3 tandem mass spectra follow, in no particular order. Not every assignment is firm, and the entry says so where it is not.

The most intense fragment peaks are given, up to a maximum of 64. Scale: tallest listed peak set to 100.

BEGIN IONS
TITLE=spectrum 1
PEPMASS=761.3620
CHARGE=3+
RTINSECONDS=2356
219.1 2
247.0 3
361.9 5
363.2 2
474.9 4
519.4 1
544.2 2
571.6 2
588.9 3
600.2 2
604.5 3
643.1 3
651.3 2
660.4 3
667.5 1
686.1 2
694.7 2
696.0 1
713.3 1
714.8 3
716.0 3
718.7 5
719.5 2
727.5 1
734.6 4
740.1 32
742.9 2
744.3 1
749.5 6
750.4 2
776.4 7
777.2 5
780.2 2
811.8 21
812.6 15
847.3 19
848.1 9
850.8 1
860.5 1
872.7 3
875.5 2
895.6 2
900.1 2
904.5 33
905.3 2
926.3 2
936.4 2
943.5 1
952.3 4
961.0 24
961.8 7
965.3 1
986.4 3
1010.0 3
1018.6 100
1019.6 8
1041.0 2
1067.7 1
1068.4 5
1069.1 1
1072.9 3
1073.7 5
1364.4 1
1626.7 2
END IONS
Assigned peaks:
604.5	y11²⁺
718.7	y13²⁺ +VE
776.4	y14²⁺ +D
811.8	y15²⁺ +A
847.3	y16²⁺ +A
904.5	y17²⁺ +N
961.0	y18²⁺ +L
1018.6	y19²⁺ +D
1068.4	y20²⁺ +V
247.0	b2 +M(ox)V
361.9	b3 +D
474.9	b4 +L
588.9	b5 +N
643.1	b6-NH3
Putative peptide: M(ox)VDLNAADVEAAMRM(ox)VEGTAR, 0.50; or M(ox)VDLNAADVEAAM(ox)RMVEGTAR, 0.50
Localization is not certain.

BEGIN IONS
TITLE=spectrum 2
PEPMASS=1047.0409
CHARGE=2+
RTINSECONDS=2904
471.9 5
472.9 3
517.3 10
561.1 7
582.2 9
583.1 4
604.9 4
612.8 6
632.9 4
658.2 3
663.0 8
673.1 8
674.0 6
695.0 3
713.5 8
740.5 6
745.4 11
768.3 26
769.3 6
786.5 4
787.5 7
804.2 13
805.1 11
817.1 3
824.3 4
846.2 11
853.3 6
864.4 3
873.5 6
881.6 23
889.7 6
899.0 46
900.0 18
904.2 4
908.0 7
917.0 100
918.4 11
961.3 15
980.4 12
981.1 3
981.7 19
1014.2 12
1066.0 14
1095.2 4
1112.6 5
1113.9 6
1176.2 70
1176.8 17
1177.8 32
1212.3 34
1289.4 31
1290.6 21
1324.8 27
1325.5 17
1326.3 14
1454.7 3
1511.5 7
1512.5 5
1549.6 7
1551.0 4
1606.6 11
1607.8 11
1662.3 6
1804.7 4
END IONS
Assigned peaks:
582.2	y4
768.3	y6 +SV
980.4	y8 +VI
1176.2	y10 +PV
1289.4	y11 +I
1549.6	y13 +M(ox)I
1606.6	y14 +G
961.3	y17²⁺ +DQA
804.2	b8
917.0	b9 +I
1014.2	b10 +P
1212.3	b12 +VV
1325.5	b13 +I
1511.5	b15 +SV
673.1	b7-H2O
663.0	a7 or y5-H2O
583.1	y4 iso1
769.3	y6 iso1
1512.5	b15 iso1
1607.8	y14 iso1
Putative peptide: TADQAGM(ox)IIPVVISVYEDR, 0.99
Calculated monoisotopic mass: 2092.0511 Da | Share of listed intensity explained: 49% | Cleavages seen: 10 of 18

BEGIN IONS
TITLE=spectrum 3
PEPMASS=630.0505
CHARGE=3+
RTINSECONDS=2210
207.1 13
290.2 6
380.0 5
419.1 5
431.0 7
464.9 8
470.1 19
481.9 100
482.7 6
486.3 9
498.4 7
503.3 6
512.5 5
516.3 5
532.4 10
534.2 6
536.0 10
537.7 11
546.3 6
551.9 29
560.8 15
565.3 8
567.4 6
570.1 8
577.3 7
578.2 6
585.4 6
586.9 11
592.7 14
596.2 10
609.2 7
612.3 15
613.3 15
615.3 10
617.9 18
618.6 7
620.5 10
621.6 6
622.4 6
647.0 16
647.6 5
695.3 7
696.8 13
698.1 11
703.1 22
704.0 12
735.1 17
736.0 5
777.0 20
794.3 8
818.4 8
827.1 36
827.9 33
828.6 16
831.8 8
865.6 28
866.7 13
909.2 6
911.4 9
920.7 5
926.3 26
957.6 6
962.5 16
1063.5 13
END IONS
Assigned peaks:
865.6	y8
962.5	y9 +P
481.9	y9²⁺
1063.5	y10 +T
532.4	y10²⁺
647.0	y12²⁺ +TK
777.0	y14²⁺ +FI
827.1	y15²⁺ +T
926.3	b8
560.8	b10²⁺ +PP
503.3	b9-H2O²⁺
207.1	a2
551.9	b10-H2O²⁺ or y15³⁺
866.7	y8 iso1
Putative peptide: SFTFITKTPPAPVLLKK, 0.99
Calculated monoisotopic mass: 1887.1234 Da | Share of listed intensity explained: 41% | Cleavages seen: 7 of 16

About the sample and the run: The sample derives from Trichococcus patagoniensis. Recorded for this sample: strain: DSM 18806T; material: cells; treatment: growth at 30 °C; extract: French press lysate, in-gel tryptic digest; fraction: gel slice d. Digestion of the proteins employed trypsin. Spectra were acquired by CID fragmentation; the instrument was LTQ Orbitrap. Low-resolution MS/MS; allow 0.5 m/z on fragment masses.